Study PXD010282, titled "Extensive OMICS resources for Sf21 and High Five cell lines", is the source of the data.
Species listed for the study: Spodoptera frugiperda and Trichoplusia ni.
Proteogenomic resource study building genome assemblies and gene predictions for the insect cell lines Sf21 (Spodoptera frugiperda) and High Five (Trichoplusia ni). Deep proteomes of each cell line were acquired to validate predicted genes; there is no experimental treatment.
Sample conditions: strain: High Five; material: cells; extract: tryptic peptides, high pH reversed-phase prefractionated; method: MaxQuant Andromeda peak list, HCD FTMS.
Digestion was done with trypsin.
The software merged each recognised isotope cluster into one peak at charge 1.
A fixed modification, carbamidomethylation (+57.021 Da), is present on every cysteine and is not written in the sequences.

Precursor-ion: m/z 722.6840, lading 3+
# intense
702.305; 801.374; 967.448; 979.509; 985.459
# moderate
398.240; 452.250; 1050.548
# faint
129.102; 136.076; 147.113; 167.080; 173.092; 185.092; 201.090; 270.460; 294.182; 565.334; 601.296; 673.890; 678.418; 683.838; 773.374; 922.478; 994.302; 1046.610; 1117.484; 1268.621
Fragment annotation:
mz,ion
147.113,y1
294.182,y2
452.250,y4
565.334,y5
678.418,y6
979.509,y9
1050.548,y10
1268.621,y12
201.090,b2
702.305,b6
801.374,b7
985.459,b9
129.102,y1-H2O
967.448,b9-H2O
173.092,a2
773.374,a7
167.080,int(PS-H2O)
185.092,int(PS)
Rank 1: AETRDEVPSMAGDELLSAFK, 0.99
Chemical formula: C92H148N24O34S; Theoretical neutral mass: 2165.0310 Da; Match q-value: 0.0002; Source protein: Chromodomain-helicase-DNA-binding protein 1 (LOC113496403, A0A7E5VSS0); Location: 990-1009; Taxon: Trichoplusia ni; Precursor neutral mass: 2165.030 Da; Residues whose order the peaks leave open: A1-E2, T3-E6, G12-E14, S17-A18